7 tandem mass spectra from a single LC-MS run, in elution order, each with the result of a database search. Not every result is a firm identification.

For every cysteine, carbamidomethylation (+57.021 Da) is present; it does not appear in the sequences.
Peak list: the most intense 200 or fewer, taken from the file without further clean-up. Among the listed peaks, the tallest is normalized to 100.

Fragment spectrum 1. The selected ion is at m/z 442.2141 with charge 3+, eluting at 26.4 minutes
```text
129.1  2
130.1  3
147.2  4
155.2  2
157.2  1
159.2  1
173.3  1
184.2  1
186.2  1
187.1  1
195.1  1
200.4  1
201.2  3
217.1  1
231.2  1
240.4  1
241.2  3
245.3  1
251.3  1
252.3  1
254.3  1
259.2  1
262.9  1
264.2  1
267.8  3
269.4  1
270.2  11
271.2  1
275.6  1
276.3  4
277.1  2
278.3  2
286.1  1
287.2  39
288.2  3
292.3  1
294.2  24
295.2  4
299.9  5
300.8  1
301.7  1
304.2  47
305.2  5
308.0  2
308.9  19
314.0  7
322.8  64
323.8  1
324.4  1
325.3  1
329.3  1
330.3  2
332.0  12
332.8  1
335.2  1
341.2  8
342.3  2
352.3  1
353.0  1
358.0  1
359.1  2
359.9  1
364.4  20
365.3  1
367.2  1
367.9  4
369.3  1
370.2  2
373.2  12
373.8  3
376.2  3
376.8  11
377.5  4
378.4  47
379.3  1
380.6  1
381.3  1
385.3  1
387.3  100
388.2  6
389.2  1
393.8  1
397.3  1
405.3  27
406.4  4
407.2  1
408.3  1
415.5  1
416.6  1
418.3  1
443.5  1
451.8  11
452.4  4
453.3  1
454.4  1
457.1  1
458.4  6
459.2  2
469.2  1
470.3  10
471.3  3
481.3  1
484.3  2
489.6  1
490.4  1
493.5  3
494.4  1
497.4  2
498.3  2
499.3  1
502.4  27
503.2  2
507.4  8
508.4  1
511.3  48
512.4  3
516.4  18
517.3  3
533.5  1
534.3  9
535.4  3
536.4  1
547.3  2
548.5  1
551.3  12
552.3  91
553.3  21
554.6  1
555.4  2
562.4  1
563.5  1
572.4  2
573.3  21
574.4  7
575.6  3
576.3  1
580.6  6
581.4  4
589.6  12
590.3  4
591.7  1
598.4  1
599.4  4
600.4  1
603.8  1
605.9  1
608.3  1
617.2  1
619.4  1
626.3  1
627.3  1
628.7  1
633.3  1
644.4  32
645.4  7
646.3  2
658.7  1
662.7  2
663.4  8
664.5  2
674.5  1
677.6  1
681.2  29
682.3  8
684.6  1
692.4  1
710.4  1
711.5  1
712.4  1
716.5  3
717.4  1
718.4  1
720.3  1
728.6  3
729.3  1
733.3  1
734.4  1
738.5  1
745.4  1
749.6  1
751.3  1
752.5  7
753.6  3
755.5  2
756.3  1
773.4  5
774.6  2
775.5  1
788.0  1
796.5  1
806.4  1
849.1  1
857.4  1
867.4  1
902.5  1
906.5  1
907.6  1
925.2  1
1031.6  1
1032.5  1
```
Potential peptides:
- FRPGDAEQ[Deamidated]EFK, likely
- FRPGDEAQ[Deamidated]EFK, long shot
The order of two neighbouring residues is in doubt.
Fragment assignments, taking the likeliest candidate: 130.1 y1-NH3, 147.2 y1, 201.2 b3++, 287.2 b5++, 294.2 y2, 304.2 b2, 322.8 b6++, 341.2 y5++, 376.8 y6++, 378.4 b7-H2O++, 387.3 b7++, 405.3 y3-H2O, 406.4 y3-H2O isotope, 451.8 b8++, 458.4 b4, 459.2 b4 isotope, 502.4 y9-H2O++, 511.3 y9++, 516.4 b9++, 534.3 y4-H2O, 535.4 y4-H2O isotope, 552.3 y4, 553.3 y4 isotope, 573.3 b5, 574.4 b5 isotope, 589.6 y10++ or b10++, 644.4 b6, 645.4 b6 isotope, 681.2 y5, 682.3 y5 isotope, 773.4 b7

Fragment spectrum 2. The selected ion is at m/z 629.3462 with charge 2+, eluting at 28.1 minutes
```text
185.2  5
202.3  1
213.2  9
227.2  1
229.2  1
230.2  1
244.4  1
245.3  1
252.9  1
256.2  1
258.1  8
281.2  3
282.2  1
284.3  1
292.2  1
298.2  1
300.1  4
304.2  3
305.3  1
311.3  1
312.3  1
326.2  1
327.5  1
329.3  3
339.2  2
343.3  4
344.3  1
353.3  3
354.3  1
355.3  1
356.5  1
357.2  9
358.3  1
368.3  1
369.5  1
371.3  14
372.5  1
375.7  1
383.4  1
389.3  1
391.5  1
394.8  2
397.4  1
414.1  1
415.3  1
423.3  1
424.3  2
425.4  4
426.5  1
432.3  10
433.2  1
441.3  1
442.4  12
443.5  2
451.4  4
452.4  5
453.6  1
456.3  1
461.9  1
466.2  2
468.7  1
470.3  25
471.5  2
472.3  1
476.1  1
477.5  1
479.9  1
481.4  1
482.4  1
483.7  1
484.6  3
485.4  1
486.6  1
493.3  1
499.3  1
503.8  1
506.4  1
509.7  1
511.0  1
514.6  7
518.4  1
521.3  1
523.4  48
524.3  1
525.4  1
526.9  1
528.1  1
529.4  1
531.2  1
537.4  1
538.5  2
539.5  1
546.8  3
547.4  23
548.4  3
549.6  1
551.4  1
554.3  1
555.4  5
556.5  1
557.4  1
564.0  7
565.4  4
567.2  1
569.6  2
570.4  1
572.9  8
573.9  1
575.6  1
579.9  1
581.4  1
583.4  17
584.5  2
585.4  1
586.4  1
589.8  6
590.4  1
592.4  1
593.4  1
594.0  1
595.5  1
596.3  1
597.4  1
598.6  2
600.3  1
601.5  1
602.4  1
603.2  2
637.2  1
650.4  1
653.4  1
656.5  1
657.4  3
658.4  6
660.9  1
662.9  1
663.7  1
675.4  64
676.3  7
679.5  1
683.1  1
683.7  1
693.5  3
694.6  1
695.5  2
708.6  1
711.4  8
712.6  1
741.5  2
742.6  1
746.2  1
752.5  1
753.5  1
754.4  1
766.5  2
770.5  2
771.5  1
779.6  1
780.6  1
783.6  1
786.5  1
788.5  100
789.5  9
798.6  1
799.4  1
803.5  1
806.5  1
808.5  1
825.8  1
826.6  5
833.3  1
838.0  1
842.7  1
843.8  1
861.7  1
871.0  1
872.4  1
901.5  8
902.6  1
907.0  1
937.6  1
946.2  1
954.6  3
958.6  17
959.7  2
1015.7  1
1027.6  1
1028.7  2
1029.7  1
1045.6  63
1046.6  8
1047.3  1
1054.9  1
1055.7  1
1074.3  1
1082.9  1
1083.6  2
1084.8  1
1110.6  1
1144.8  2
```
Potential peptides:
- IVSGIIQDQER, near certain
Elemental formula: C53H92N16O19
Error: +4.3 ppm
Cleavages seen: 9 of 10
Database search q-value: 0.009
Cleavage: one end was not made by the enzyme
Residues whose order the peaks leave open: E10-R11
Fragment assignments: 185.2 a2, 213.2 b2, 300.1 b3, 304.2 y2, 357.2 b4, 358.3 b4 isotope, 394.8 y6++, 432.3 y3, 433.2 y3 isotope, 442.4 a5 or y7-H2O++, 451.4 y7++, 452.4 b5-H2O, 470.3 b5, 471.5 b5 isotope, 523.4 y9++, 547.4 y4, 548.4 y4 isotope, 565.4 b6-H2O, 572.9 y10++, 583.4 b6, 584.5 b6 isotope, 657.4 y5-H2O, 658.4 y5-NH3, 675.4 y5, 676.3 y5 isotope, 693.5 b7-H2O, 694.6 b7-H2O isotope, 711.4 b7, 788.5 y6, 789.5 y6 isotope, 826.6 b8, 901.5 y7, 902.6 y7 isotope, 954.6 b9, 958.6 y8, 959.7 y8 isotope, 1045.6 y9, 1046.6 y9 isotope, 1144.8 y10

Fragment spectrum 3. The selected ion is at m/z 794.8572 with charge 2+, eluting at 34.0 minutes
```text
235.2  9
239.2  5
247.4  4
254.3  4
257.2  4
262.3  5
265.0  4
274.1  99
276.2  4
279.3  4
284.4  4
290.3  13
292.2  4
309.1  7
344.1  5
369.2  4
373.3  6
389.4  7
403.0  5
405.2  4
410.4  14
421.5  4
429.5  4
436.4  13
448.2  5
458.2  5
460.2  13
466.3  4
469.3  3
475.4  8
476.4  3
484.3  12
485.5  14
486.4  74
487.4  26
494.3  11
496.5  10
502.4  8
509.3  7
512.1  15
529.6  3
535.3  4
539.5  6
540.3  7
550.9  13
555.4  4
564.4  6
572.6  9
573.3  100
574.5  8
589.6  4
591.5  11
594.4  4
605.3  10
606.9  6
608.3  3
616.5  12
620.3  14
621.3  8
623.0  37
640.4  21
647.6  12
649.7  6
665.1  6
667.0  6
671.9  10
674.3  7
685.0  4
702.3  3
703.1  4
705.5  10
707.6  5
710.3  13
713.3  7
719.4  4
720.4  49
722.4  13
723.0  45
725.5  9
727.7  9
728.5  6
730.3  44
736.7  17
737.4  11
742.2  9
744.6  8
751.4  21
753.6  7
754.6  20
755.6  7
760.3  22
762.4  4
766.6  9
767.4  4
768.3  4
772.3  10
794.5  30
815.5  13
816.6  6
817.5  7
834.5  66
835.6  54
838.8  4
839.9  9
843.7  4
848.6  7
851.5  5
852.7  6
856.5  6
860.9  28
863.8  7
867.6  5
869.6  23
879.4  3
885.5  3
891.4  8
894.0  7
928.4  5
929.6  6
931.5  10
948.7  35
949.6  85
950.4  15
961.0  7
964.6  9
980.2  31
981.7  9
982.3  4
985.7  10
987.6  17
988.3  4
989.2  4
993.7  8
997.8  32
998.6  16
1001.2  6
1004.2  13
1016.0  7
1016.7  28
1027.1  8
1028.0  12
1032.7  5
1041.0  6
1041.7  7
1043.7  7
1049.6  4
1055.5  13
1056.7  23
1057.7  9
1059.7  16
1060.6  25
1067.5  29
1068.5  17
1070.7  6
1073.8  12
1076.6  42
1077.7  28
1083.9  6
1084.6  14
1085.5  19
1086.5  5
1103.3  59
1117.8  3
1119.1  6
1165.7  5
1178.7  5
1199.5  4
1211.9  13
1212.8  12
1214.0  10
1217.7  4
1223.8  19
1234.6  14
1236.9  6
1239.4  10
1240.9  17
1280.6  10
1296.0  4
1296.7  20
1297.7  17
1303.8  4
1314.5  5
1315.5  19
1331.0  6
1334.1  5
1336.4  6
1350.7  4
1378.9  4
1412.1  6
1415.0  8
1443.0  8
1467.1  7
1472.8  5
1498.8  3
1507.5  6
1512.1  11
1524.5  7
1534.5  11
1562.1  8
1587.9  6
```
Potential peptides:
- SGFGYQNN[Deamidated]FSPDVR, likely
- SGFGYQN[Deamidated]NFSPDVR, long shot
Positional isomers that this scan does not fully resolve.
Fragment assignments, taking the likeliest candidate: 274.1 y2, 292.2 b3, 389.4 y3, 469.3 y4-NH3, 475.4 y8++, 484.3 a5, 486.4 y4, 487.4 y4 isotope, 494.3 b5-H2O, 555.4 y5-H2O, 573.3 y5, 574.5 y5 isotope, 640.4 b6, 720.4 y6, 723.0 y12++, 737.4 b7-NH3, 754.6 b7, 755.6 b7 isotope, 817.5 y7-H2O, 835.6 y7, 851.5 b8-H2O, 869.6 b8, 949.6 y8, 950.4 y8 isotope, 1016.7 b9, 1060.6 y9-NH3, 1085.5 b10-H2O, 1240.9 y10, 1315.5 b12

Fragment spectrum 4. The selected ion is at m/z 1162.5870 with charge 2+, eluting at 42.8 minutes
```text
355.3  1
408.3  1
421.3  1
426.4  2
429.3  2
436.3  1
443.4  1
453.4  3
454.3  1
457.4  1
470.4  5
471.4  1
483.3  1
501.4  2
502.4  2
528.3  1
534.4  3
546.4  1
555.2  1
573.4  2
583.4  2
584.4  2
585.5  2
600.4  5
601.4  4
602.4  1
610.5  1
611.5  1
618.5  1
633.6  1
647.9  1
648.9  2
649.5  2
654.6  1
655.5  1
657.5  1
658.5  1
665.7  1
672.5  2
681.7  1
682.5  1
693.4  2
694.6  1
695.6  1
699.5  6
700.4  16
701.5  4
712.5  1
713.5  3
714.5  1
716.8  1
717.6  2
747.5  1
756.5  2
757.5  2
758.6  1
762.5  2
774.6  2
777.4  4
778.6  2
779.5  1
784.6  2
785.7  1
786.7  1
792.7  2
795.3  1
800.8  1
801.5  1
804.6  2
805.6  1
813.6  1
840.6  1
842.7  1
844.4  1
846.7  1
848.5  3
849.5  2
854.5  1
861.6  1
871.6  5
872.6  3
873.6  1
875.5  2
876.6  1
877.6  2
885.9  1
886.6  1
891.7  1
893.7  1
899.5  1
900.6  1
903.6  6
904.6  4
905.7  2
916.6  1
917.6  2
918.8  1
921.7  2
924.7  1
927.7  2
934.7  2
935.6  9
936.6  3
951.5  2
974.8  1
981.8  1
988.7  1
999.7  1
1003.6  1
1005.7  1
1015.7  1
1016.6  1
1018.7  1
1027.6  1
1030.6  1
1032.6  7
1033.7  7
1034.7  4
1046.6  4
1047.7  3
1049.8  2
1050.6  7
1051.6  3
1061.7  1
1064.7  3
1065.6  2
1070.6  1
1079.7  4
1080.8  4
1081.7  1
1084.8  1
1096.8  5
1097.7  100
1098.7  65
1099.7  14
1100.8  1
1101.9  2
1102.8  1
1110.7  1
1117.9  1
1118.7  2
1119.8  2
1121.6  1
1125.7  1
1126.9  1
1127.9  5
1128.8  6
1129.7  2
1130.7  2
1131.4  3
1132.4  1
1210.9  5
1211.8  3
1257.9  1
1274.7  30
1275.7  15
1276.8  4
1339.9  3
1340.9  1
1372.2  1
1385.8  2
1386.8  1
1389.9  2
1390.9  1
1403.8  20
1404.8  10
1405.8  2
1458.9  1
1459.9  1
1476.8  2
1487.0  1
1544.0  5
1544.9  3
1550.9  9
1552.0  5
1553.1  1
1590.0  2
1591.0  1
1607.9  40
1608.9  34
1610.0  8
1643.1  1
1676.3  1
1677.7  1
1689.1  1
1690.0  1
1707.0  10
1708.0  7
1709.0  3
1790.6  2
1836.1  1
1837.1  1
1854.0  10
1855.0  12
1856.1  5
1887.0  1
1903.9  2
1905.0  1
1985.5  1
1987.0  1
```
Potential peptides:
- VGNTVFVGFELPESAQN[Deamidated]IVM[Oxidation]R, likely
- VGNTVFVGFELPESAQ[Deamidated]NIVM[Oxidation]R, long shot
Positional isomers that this scan does not fully resolve.
Fragment assignments, taking the likeliest candidate: 453.4 b5-H2O, 534.4 y4, 600.4 b6-H2O, 699.5 b7-H2O, 700.4 b7-NH3, 701.5 b7-NH3 isotope, 717.6 b7, 757.5 b8-NH3, 758.6 b8-NH3 isotope, 777.4 y6, 778.6 y6 isotope, 848.5 y7, 849.5 y7 isotope, 903.6 b9-H2O, 921.7 b9, 935.6 y8, 936.6 y8 isotope, 1032.6 b10-H2O, 1033.7 b10-NH3, 1034.7 b10-NH3 isotope, 1046.6 y9-H2O, 1047.7 y9-H2O isotope, 1050.6 b10, 1051.6 b10 isotope, 1064.7 y9, 1065.6 y9 isotope, 1274.7 y11, 1275.7 y11 isotope, 1385.8 y12-H2O, 1386.8 y12-H2O isotope, 1389.9 b13, 1390.9 b13 isotope, 1403.8 y12, 1404.8 y12 isotope, 1550.9 y13, 1552.0 y13 isotope, 1607.9 y14, 1608.9 y14 isotope, 1707.0 y15, 1708.0 y15 isotope, 1854.0 y16, 1855.0 y16 isotope

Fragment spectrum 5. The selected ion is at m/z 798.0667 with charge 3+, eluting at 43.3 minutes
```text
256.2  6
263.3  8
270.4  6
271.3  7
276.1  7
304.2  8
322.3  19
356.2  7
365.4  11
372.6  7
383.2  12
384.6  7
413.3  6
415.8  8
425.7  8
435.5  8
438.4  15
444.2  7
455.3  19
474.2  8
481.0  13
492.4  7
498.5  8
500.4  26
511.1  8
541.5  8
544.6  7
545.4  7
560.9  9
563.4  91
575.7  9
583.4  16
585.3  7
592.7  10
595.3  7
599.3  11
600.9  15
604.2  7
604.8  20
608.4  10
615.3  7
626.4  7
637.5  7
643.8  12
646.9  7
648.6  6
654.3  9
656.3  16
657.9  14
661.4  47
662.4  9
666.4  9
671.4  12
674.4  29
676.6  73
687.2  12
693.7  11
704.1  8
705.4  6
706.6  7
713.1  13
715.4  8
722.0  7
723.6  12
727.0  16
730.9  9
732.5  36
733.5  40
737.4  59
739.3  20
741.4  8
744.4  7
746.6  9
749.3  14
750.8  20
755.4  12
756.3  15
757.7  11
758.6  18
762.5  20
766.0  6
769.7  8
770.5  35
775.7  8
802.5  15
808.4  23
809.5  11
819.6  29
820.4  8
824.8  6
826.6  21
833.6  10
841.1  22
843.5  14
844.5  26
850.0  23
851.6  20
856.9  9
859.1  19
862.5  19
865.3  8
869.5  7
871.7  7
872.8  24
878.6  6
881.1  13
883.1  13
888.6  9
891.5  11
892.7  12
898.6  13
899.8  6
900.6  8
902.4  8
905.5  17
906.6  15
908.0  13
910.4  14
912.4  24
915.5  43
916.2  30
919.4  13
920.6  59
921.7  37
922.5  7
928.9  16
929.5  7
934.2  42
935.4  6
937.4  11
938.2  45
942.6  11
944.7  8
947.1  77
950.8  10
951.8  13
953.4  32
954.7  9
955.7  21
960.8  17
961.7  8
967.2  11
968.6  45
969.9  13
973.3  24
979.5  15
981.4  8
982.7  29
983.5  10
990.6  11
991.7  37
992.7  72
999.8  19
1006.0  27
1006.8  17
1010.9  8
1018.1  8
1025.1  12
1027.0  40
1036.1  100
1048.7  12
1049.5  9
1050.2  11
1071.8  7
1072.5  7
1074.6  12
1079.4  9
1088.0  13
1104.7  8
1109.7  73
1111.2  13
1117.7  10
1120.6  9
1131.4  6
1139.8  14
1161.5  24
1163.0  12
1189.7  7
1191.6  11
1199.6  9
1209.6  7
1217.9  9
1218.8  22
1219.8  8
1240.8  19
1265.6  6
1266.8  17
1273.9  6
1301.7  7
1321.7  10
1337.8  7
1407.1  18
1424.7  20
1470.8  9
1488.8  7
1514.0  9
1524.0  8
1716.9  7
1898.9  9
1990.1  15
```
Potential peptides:
- PEVSSPGSQVGTGGDDFVLQIFR, near certain
Elemental formula: C105H162N28O36
Error: +3.2 ppm
Cleavages seen: 17 of 22
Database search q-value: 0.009
Cleavage: one end was not made by the enzyme
Residues whose order the peaks leave open: P1-S4, G11-T12
Fragment assignments: 304.2 y2-H2O, 322.3 y2, 413.3 b4, 500.4 b5, 545.4 y4-H2O, 563.4 y4, 654.3 b7, 676.6 y5, 713.1 y13++, 741.4 b8, 758.6 y6-NH3, 762.5 y14++, 775.7 y6, 826.6 y15++, 851.6 b9-H2O, 859.1 b18++, 869.5 b9, 898.6 y17++, 915.5 b19++, 938.2 y18-H2O++, 947.1 y18++, 968.6 b10, 979.5 b20++, 990.6 y19++, 1027.0 b21-H2O++, 1036.1 b21++, 1109.7 b22++, 1209.6 y10, 1240.8 b14, 1266.8 y11, 1337.8 b15-H2O, 1424.7 y13, 1470.8 b16, 1524.0 y14, 1716.9 b18

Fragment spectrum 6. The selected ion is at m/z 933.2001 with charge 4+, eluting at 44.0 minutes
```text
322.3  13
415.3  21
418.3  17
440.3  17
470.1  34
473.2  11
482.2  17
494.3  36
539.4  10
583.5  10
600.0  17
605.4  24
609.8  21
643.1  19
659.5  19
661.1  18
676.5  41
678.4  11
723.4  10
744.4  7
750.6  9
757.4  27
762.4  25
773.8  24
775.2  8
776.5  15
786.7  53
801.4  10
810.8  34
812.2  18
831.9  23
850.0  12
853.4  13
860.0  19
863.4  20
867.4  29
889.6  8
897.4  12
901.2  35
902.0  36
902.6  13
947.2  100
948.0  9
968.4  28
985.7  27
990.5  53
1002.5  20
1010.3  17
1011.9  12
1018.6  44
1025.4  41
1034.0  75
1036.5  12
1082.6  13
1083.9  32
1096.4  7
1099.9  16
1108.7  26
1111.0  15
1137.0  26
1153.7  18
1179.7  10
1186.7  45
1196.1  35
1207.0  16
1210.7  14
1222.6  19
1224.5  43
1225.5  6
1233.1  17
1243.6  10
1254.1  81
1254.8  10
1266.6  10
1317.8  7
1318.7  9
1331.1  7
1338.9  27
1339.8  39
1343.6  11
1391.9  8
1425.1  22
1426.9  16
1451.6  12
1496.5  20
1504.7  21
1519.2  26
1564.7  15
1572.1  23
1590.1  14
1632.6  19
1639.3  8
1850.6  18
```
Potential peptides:
- IDDN[Deamidated]GFVTM[Oxidation]TINPEVSSPGSQVGTGGDDFVLQIFR, likely
- IDDNGFVTM[Oxidation]TIN[Deamidated]PEVSSPGSQVGTGGDDFVLQIFR, long shot
Positional isomers that this scan does not fully resolve.
Fragment assignments, taking the likeliest candidate: 322.3 y2, 418.3 y3-NH3, 605.4 y10++, 676.5 y5, 744.4 b7-H2O, 762.4 b7, 775.2 y6, 863.4 b8, 889.6 y17-H2O++, 947.2 y18++, 968.4 b18++, 990.5 y19++, 1010.3 b9, 1034.0 y20++, 1083.9 y21++, 1153.7 b22++, 1224.5 b11, 1225.5 b11 isotope, 1266.6 y11, 1564.7 b14, 1639.3 b32-H2O++

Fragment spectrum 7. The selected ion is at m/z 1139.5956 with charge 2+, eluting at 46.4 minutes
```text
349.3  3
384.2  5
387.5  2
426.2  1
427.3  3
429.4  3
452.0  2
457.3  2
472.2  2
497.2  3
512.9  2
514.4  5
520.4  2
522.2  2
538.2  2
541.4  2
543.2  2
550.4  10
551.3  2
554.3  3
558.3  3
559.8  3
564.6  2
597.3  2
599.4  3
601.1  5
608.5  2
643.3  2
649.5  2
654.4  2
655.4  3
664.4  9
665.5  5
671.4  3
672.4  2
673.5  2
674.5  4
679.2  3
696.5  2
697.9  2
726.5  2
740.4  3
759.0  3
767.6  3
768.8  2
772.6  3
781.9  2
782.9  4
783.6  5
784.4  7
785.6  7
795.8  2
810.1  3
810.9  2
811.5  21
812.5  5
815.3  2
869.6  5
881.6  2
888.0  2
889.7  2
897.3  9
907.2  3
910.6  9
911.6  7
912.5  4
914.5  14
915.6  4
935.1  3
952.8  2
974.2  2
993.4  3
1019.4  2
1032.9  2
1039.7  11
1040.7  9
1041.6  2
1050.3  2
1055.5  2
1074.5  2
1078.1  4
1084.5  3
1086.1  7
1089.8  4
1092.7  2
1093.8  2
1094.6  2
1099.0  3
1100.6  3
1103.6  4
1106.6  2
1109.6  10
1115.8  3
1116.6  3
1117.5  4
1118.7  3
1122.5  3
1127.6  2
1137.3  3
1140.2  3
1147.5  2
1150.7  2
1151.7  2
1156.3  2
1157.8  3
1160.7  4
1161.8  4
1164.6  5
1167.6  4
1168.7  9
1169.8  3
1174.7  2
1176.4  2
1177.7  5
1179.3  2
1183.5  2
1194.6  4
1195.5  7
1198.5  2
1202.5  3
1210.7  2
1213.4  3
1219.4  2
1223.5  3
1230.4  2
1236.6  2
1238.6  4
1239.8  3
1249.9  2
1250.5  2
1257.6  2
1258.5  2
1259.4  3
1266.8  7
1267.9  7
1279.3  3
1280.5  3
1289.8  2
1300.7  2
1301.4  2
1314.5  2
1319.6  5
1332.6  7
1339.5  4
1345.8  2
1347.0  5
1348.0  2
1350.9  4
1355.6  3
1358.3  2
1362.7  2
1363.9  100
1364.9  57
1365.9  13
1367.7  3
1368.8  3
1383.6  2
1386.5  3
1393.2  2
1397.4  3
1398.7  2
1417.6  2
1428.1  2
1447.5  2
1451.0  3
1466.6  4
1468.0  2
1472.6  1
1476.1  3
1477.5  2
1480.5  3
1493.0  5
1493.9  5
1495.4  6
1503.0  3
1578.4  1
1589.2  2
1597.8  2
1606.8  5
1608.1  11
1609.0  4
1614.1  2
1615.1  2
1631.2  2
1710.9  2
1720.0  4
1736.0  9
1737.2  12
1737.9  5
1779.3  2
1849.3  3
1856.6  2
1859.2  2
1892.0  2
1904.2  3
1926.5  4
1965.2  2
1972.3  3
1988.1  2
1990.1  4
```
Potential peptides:
- ISLDIENEPVQEVFNYVLR picked at isotope +1, near certain
Elemental formula: C103H161N25O33
Cleavages seen: 12 of 18
Residues whose order the peaks leave open: I1-D4, N7-E8, Y16-V17, L18-R19
Fragment assignments: 429.4 b4, 514.4 a5, 550.4 y4, 551.3 y4 isotope, 664.4 y5, 671.4 b6, 767.6 b7-H2O, 768.8 b7-H2O isotope, 811.5 y6, 812.5 y6 isotope, 897.3 b8-NH3, 910.6 y7, 911.6 y7 isotope, 914.5 b8, 915.6 b8 isotope, 1039.7 y8, 1040.7 y8 isotope, 1092.7 b10-H2O, 1167.6 y9, 1266.8 y10, 1267.9 y10 isotope, 1345.8 y11-H2O, 1363.9 y11, 1364.9 y11 isotope, 1367.7 b12, 1368.8 b12 isotope, 1606.8 y13, 1736.0 y14, 1737.2 y14 isotope, 1990.1 b17

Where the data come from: Recorded for this sample: organism: Limnospira platensis (Arthrospira platensis); material: cell envelope. The peptides result from digestion with trypsin. Precursors were fragmented using CID; instrument: LTQ Orbitrap Elite. MS2 resolution: low (0.5 m/z tolerance).